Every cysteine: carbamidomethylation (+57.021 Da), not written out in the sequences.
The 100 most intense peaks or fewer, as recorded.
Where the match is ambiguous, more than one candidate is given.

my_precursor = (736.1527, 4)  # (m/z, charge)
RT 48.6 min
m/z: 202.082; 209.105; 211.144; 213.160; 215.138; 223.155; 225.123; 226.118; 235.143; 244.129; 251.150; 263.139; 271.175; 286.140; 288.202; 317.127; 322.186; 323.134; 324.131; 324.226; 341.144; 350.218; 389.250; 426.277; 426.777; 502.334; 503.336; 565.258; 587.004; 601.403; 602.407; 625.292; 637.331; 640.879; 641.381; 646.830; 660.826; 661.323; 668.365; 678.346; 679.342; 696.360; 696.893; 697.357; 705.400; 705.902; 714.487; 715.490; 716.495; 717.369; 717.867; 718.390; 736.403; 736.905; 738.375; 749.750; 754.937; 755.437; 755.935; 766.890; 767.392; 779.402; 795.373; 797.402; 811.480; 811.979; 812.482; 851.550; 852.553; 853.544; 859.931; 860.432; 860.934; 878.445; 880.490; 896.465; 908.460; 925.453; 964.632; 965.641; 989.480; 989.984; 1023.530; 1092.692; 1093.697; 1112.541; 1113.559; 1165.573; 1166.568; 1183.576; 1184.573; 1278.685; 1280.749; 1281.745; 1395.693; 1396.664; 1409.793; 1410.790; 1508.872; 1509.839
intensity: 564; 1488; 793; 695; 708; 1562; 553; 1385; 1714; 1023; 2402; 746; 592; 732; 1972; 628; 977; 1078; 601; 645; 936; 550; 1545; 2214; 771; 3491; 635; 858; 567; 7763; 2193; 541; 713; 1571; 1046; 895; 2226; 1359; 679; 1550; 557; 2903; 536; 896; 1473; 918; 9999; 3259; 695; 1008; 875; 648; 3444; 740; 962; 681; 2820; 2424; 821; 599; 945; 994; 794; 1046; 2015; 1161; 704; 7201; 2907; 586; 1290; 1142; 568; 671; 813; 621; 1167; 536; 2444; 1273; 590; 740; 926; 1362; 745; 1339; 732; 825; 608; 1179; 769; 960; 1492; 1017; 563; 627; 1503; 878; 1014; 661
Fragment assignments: 288.202 = y2 +LR, 389.250 = y3 +T, 502.334 = y4 +L, 601.403 = y5 +V, 714.487 = y6 +L, 851.550 = y7 +H, 426.277 = y7^2+, 964.632 = y8 +L, 1092.692 = y9 +Q, 1280.749 = y11 +GM, 640.879 = y11^2+, 1409.793 = y12 +E, 705.400 = y12^2+, 1508.872 = y13 +V, 754.937 = y13^2+, 811.480 = y14^2+ +L, 587.004 = y15^3+ +H, 225.123 = b2 +(-17.03)-QI, 696.360 = b6, 797.402 = b7 +T, 896.465 = b8 +V, 1112.541 = b10 +TD, 1183.576 = b11 +A, 660.826 = b12^2+ +H, 717.369 = b13^2+ +L, 766.890 = b14^2+ +V, 859.931 = b16^2+ +EG, 925.453 = b17^2+ +M, 989.480 = b18^2+ +Q, 271.175 = y2-NH3, 696.893 = y12-NH3^2+, 565.258 = b5-H2O, 678.346 = b6-H2O, 779.402 = b7-H2O, 878.445 = b8-H2O, 1165.573 = b11-H2O, 668.365 = a6, 209.105 = internal AH, 213.160 = internal LV, 215.138 = internal LT, 223.155 = internal HL-CO, 244.129 = internal DK, 251.150 = internal HL, 286.140 = internal VEG, 317.127 = internal GMQ, 322.186 = internal AHL, 324.131 = internal DAH, 350.218 = internal HLV, 426.777 = y7^2+ isotope, 503.336 = y4 isotope, 602.407 = y5 isotope, 641.381 = y11^2+ isotope, 661.323 = b12^2+ isotope, 697.357 = b6 isotope, 705.902 = y12^2+ isotope, 715.490 = y6 isotope, 716.495 = y6 2nd isotope, 717.867 = b13^2+ isotope, 755.437 = y13^2+ isotope, 755.935 = y13^2+ 2nd isotope, 767.392 = b14^2+ isotope, 811.979 = y14^2+ isotope, 812.482 = y14^2+ 2nd isotope, 852.553 = y7 isotope, 860.432 = b16^2+ isotope, 860.934 = b16^2+ 2nd isotope, 965.641 = y8 isotope, 989.984 = b18^2+ isotope, 1093.697 = y9 isotope, 1166.568 = b11-H2O isotope, 1184.573 = b11 isotope, 1281.745 = y11 isotope, 1410.790 = y12 isotope
Best hit: (-17.03)-QIDDKLTVTDAHLVEGMQLHLVLTLR
Conf.: very high
Mods: cyclisation to pyroglutamate on the N-terminus | Chemical formula: C130H217N35O40S | Matched intensity: 82% | Bonds covered: 19 of 25 | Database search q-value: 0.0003 | Species: Saccharomyces cerevisiae

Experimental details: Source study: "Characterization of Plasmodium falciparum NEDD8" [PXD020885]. The origin of the sample is Saccharomyces cerevisiae. Conditions of this sample: strain: BY4741; material: anti-HA immunoprecipitate of cell lysate; genotype: rub1 deletion expressing HA-tagged yeast Rub1; treatment: anti-HA immunoprecipitation; medium: YPD; extract: in-gel tryptic digest. The enzyme used for digestion was trypsin. Which instrument and fragmentation? Q Exactive HF and HCD.